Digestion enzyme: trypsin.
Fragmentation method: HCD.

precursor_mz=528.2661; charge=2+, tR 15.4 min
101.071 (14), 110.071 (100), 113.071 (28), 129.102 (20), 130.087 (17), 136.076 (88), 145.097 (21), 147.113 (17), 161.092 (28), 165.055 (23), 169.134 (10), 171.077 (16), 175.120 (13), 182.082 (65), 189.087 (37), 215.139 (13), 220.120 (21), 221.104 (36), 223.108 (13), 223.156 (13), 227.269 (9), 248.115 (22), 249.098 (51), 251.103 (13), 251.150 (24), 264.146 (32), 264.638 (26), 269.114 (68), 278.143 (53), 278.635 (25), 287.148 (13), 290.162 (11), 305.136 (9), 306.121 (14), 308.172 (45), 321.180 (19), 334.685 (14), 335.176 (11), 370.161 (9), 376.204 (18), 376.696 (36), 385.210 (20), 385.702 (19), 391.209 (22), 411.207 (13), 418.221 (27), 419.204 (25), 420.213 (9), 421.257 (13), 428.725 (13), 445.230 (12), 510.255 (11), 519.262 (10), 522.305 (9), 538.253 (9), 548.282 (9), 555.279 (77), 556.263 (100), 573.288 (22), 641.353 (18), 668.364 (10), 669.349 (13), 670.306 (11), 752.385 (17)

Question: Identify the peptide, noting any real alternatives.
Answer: QHGIHITSY - 98%

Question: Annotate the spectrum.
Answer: a1 101.071 | imm. H 110.071 | imm. Y 136.076 | int TS-CO 161.092 | int TS-H2O 171.077 | y1 182.082 | int TS 189.087 | int IT 215.139 | int IH-CO 223.156 | b2-H2O 248.115 | b2-NH3 249.098 | y2-H2O 251.103 | int IH 251.150 | y2 269.114 | b5-H2O++ 278.143 | b5-NH3++ 278.635 | b5++ 287.148 | b3-H2O 305.136 | b3-NH3 306.121 | int HGI 308.172 | b6-H2O++ 334.685 | b6-NH3++ 335.176 | y3 370.161 | b7-H2O++ 385.210 | b7-NH3++ 385.702 | b4-H2O 418.221 | b4-NH3 419.204 | int GIHI 421.257 | b8-H2O++ 428.725 | int HGIH 445.230 | precursor-H2O++ 519.262 | b5-H2O 555.279 | b5-NH3 556.263 | b5 573.288 | b6-H2O 668.364 | b6-NH3 669.349

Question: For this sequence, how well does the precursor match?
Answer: theoretical_mz=528.2671; error=-1.8 ppm.

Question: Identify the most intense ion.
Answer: The ion b5-NH3 gives the peak at m/z 556.263; it corresponds to the first 5 residues (QHGIH), charge 1+ after loss of ammonia.